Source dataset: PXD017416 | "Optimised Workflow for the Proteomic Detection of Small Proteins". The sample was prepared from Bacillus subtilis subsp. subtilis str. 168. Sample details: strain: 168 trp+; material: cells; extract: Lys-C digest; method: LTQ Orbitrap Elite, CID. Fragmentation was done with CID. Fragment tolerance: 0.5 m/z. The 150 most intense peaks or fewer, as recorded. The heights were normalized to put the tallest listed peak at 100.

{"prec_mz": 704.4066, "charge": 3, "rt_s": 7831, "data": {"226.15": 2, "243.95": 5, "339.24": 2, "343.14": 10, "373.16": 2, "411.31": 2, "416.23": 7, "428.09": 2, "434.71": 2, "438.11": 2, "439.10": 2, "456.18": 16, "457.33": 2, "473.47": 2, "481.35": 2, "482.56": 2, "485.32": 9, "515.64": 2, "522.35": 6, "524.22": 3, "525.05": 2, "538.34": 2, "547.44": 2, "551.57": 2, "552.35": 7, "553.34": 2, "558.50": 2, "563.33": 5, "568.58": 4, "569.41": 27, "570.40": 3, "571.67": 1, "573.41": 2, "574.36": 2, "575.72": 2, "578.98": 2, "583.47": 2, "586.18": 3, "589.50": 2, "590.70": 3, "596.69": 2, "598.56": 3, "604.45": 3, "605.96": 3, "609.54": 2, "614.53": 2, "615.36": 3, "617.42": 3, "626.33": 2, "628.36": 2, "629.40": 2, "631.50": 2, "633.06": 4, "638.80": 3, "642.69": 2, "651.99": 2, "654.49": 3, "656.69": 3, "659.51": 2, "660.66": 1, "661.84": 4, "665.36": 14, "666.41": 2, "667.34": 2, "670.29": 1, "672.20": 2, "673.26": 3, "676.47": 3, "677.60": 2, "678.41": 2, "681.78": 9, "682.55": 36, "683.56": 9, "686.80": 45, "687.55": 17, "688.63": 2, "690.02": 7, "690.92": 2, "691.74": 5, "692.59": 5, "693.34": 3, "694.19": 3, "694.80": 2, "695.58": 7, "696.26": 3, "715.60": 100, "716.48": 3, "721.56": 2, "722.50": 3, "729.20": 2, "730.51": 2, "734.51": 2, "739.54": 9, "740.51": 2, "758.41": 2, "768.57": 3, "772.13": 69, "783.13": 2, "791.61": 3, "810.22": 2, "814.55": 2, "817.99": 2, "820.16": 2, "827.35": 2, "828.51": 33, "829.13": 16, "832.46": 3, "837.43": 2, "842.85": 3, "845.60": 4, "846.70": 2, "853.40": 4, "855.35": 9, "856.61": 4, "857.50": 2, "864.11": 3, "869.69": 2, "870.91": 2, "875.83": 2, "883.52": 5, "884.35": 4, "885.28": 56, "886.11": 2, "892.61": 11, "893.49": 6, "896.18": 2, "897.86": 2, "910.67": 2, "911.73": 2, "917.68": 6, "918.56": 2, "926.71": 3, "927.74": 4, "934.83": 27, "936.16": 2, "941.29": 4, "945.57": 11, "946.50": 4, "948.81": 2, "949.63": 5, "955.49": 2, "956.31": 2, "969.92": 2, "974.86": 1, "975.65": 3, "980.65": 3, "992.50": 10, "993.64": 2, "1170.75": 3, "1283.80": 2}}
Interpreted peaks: y4 at 485.32; y5 +L at 598.56; y7 +YM at 892.61; y11^2 at 686.80; y12^2 +G at 715.60; y13^2 +L at 772.13; y14^2 +L at 828.51; y15^2 +L at 885.28; y16^2 +V at 934.83; y17^2 +D at 992.50; b3 +(cam)-ADV at 343.14; b4 +L at 456.18; b5 +L at 569.41; b6 +L at 682.55; b7 +G at 739.54; b4 13C at 457.33; b5 13C at 570.40; b6 13C at 683.56; b7 13C at 740.51; y7 13C at 893.49
Best hit: (cam)-ADVLLLGPQVRYMLPQLK (0.85)
Elemental formula: C97H163N25O25S
Calculated monoisotopic mass: 2110.1973 Da
Error: +0.3 ppm
Intensity explained: 55%
Cleavages seen: 10 of 17
From protein: Lichenan-specific phosphotransferase enzyme IIB component (licB, P46318)
Protein's organism: Bacillus subtilis
Order not fixed by the main ion series: P8-R11, Y12-M13, P15-K18